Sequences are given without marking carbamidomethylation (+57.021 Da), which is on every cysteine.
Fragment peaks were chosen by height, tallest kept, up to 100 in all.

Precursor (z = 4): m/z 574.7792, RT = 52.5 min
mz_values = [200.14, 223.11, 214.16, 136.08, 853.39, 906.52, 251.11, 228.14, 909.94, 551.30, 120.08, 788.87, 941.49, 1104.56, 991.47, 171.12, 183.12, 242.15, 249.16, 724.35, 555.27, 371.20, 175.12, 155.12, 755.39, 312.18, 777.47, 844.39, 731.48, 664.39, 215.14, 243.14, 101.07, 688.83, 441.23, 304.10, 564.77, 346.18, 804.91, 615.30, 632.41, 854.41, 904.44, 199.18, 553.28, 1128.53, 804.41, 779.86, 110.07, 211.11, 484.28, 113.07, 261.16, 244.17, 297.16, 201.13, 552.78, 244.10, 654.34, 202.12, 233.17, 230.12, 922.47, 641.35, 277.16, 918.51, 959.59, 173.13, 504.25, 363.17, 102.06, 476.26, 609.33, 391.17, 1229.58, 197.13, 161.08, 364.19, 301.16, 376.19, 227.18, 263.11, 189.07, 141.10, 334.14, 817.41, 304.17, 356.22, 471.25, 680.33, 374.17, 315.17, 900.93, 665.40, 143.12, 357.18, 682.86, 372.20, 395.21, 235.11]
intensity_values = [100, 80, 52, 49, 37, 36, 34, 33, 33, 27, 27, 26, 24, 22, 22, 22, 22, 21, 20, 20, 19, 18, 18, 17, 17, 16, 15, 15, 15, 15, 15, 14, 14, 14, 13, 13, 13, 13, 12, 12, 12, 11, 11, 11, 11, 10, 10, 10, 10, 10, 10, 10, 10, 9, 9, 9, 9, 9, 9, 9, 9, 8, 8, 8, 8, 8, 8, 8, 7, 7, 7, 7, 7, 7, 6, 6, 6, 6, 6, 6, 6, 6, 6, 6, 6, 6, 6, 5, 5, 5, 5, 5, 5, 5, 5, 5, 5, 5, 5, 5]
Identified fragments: Imm-E 102.06, Imm-H 110.07, Imm-F 120.08, Imm-Y 136.08, y1 175.12, a2 200.14, b2-NH3 211.11, b2 228.14, b3-H2O 297.16, y2 312.18, b3 315.17, int LSY-H2O 346.18, int LSY 364.19, y3 441.23, y4 555.27, y9^2+ 564.77, y10^2+ 615.30, y5 654.34, y11^2+ 688.83, y12^2+ 724.35, y13-H2O^2+ 779.86, y13^2+ 788.87, y6 817.41, y14-H2O^2+ 844.39, y14^2+ 853.39, y15-H2O^2+ 900.93, y7 904.44, y15^2+ 909.94, y8 991.47, y9 1128.53, y10 1229.58
Peptide: NLSYLEEAFTHSSYVNEHR - very strong, 99%
Formula: C101H146N28O34 | Calculated mass: 2295.0556 Da | Precursor mass error: +13.9 ppm | Share of listed intensity explained: 40% | Backbone bonds with an ion: 17 of 18 | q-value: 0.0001 | Species: Carnobacterium maltaromaticum | Precursor neutral mass: 2295.088 Da | Order not fixed by the main ion series: N1-L2
Likely interfering peptide: IGADFLYSVNSLHER, charge 3, m/z 574.30; its peaks: b2 171.12, b3 242.15, y2 304.17, b4 357.18, b5 504.25, y5 641.35, y6 755.39, y8 941.49, y9 1104.56

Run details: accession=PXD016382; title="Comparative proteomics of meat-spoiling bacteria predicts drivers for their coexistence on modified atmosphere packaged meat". Recorded for this sample: material: bacterial cells; medium: meat simulation medium; time: exponential growth phase. enzyme=trypsin. Instrument used: Q Exactive HF-X. Fragmentation used: HCD.